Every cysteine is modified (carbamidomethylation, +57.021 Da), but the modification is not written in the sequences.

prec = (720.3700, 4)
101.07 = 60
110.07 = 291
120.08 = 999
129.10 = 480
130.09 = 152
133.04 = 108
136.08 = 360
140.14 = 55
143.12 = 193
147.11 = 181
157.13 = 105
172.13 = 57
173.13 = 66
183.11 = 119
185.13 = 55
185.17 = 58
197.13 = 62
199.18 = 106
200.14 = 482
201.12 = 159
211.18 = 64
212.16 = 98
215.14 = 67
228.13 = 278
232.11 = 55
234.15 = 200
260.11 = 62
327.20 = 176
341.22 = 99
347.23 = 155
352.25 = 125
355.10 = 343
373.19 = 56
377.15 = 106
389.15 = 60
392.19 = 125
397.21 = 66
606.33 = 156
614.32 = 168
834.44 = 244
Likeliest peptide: NLVSEAIAAGIFN(deam)DLGSGSNIDLCVISK
Estimated probability: 0.30
Competing matches: NLVSEAIAAGIFNDLGSGSNIDLCVISK with an M+1 precursor (prob. 0.30); NLVSEAIAAGIFNDLGSGSN(deam)IDLCVISK (prob. 0.30)
Protein match: Proteasome subunit beta type-7 (PSMB7, Q99436) | Residues: 196-223
Annotated peaks (best match): 120.08 [immonium F] | 129.10 [y(1)-H2O] | 130.09 [y(1)-NH3] | 133.04 [immonium C(cam)] | 147.11 [y(1)] | 157.13 [AI-CO internal] | 173.13 [IS-CO internal] | 183.11 [IS-H2O internal] | 185.13 [AI internal] | 200.14 [a(2)] | 201.12 [IS internal] | 215.14 [y(4)-NH3²⁺] | 228.13 [b(2)] | 232.11 [CV-CO internal] | 234.15 [y(2)] | 260.11 [CV internal] | 327.20 [b(3)] | 347.23 [y(3)] | 373.19 [LCV internal] | 389.15 [DLC internal] | 397.21 [b(4)-NH3] | 606.33 [y(5)] | 614.32 [b(6)] | 834.44 [y(7)]

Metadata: This one is from Homo sapiens. Recorded for this sample: material: peripheral blood mononuclear cells; treatment: untreated control; extract: cytoplasmic proteins; method: LC-MS/MS, Q Exactive. Enzyme used for proteolysis: trypsin. Fragmentation type: HCD.